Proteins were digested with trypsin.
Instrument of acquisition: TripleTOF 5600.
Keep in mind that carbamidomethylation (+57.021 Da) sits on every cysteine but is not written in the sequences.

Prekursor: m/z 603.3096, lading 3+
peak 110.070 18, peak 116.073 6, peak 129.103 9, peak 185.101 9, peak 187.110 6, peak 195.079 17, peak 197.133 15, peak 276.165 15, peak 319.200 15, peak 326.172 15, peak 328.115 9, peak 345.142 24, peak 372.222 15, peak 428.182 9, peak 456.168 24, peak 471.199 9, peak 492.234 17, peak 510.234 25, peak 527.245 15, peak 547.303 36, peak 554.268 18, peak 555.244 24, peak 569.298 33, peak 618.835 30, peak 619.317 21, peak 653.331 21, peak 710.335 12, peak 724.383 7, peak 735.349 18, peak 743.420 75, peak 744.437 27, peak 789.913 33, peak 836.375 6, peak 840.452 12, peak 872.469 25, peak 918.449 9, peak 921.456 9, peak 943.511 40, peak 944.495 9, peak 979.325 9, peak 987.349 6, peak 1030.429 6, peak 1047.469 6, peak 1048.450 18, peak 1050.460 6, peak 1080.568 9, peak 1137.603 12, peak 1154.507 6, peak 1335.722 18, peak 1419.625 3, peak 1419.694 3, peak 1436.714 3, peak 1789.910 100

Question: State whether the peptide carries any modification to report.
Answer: No reportable modification.

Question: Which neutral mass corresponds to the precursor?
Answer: The expression (m/z − 1.00728) × 3 evaluates to 1806.907 Da.

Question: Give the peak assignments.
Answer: 110.070 -> H immonium, 129.103 -> y1-18, 319.200 -> y3, 326.172 -> int. EPV, 328.115 -> b3-17, 345.142 -> b3, 372.222 -> y7^2+, 456.168 -> b4-17, 547.303 -> y5, 555.244 -> b5-17, 569.298 -> y11^2+, 618.835 -> y12^2+, 653.331 -> b6-18, 710.335 -> b7-18, 743.420 -> y7, 789.913 -> y15^2+, 872.469 -> y8, 918.449 -> b9-18, 943.511 -> y9, 1047.469 -> b10-18, 1048.450 -> b10-17, 1080.568 -> y10, 1137.603 -> y11, 1335.722 -> y13

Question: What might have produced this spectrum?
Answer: QTDQVVGHAEPVEVTAK (confidence 99%)

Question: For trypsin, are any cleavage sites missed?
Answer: No missed cleavages.

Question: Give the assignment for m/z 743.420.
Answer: The peak at m/z 743.420 is assigned to y7, which represents the last 7 residues (PVEVTAK), charge 1+.

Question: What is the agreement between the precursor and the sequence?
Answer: The m/z should be 603.3110 in theory, so the error is -2.3 ppm.

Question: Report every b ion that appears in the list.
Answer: b3.